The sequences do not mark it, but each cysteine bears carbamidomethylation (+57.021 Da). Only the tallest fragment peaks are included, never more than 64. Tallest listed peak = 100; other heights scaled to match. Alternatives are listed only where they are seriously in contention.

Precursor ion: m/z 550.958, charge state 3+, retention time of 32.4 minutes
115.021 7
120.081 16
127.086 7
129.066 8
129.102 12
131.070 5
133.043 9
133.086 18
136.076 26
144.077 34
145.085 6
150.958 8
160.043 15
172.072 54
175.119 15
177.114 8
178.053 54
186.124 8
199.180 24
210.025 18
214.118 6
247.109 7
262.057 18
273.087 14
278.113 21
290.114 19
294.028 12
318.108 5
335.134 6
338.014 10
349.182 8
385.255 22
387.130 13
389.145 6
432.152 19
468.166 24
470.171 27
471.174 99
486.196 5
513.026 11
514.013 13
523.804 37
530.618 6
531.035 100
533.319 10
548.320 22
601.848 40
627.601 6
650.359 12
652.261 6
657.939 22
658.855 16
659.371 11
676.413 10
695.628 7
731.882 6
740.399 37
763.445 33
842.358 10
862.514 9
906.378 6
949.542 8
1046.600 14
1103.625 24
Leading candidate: (carb)-QYNVGPSVSKYPLR
Match probability: 0.80
Runners-up: something else (0.20)
Assigned peaks: 136.076 imm Y | 144.077 a1+ | 172.072 b1+ | 175.119 y1+ | 318.108 b2-NH3+ | 335.134 b2+ | 385.255 y3+ | 432.152 b3-NH3+ | 523.804 y9++ | 548.320 y4+ | 601.848 y11++ | 650.359 y12-NH3++ | 676.413 y5+ | 731.882 y13-NH3++ | 740.399 y13++ | 763.445 y6+ | 862.514 y7+ | 949.542 y8+ | 1046.600 y9+ | 1103.625 y10+

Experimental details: The material is from Homo sapiens. Proteins were proteolysed with trypsin. Fragmented by HCD.